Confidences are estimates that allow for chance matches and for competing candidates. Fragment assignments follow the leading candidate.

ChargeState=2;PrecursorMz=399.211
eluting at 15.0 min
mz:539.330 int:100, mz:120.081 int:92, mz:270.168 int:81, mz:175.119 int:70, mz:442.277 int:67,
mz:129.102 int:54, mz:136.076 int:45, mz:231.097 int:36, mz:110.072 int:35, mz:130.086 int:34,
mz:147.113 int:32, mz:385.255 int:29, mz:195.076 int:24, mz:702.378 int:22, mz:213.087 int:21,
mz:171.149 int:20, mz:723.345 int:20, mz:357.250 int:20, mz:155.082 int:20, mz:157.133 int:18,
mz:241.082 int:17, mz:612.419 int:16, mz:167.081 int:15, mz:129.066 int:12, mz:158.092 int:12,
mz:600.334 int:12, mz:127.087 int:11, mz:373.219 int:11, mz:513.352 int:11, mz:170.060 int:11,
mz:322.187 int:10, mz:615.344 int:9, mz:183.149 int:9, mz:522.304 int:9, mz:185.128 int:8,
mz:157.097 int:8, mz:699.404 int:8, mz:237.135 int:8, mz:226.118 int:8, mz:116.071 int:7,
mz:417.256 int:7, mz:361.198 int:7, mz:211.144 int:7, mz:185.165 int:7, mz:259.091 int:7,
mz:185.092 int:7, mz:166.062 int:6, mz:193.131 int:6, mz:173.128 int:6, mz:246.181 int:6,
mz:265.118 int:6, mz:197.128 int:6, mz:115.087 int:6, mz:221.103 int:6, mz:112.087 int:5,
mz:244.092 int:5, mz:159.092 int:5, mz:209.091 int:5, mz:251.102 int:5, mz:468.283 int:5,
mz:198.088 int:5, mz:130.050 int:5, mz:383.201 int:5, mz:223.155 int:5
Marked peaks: 175.119 = y1, 385.255 = y3, 442.277 = y4, 539.330 = y5, 270.168 = y5²⁺, 259.091 = b2, 158.092 = y1-NH3, 522.304 = y5-NH3, 241.082 = b2-H2O, 231.097 = a2, 112.087 = immonium R-NH3
What it could be:
  EEPGPLR, probability 0.95
Modified residues: none
Formula: C34H56N10O12
Calculated mass: 796.4079 Da
Bond coverage: 4 of 6
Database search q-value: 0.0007
Taxon: Homo sapiens
Order taken from the database: P5-L6

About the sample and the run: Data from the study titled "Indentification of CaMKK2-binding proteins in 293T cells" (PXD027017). Species of origin: Homo sapiens. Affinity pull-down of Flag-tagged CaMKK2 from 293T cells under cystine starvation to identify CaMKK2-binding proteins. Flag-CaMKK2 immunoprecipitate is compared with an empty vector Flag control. Flag immunoprecipitation from 293T cells overexpressing Flag-EV or Flag-CaMKK2; SDS-PAGE separation, in-gel digestion, peptide extraction; LC-MS/MS on Q Exactive; Proteome Discoverer 2.1. Digest: trypsin. Run on Q Exactive, fragmented with HCD.